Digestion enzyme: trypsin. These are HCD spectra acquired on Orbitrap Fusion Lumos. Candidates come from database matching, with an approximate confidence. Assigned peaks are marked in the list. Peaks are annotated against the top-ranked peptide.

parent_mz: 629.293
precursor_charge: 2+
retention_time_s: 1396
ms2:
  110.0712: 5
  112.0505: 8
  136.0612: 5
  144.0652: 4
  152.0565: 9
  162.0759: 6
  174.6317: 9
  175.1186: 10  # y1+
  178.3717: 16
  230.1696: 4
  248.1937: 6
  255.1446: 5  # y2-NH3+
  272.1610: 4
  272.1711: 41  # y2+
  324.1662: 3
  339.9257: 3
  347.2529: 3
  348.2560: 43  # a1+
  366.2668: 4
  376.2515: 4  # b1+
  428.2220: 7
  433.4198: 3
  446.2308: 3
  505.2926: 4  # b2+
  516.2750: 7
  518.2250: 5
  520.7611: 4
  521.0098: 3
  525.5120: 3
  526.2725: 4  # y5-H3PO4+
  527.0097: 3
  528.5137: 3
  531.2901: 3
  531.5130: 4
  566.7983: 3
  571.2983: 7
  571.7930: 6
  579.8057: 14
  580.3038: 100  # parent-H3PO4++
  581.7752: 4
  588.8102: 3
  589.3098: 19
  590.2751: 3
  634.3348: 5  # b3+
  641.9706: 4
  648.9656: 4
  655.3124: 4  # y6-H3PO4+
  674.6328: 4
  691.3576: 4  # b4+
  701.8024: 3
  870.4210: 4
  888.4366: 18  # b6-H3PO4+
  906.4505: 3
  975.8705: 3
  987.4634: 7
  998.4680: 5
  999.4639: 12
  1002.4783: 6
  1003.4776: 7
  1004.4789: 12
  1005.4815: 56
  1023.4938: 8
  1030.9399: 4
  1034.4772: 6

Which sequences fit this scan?
[TMTpro]-AEEGQS[Phospho]PR 0.99

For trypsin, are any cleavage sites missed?
No.